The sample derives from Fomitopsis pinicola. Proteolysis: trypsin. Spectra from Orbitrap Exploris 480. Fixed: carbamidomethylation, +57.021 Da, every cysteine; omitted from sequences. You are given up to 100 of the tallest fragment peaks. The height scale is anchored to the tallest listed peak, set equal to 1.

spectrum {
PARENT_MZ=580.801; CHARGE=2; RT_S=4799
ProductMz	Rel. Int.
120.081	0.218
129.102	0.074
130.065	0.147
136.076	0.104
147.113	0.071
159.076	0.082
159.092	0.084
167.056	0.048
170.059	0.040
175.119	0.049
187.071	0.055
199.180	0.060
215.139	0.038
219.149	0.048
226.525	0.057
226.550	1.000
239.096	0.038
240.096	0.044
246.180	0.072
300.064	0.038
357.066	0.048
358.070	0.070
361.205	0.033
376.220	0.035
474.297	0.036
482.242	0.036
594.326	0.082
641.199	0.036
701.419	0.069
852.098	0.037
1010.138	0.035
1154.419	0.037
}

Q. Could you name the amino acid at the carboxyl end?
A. Lysine, K.

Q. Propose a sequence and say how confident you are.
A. {"DASWNILDVK": "high"}

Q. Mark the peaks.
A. 129.102 = y1-H2O | 147.113 = y1 | 159.076 = a2 | 159.092 = imm W | 187.071 = b2 | 246.180 = y2 | 361.205 = y3 | 474.297 = y4 | 701.419 = y6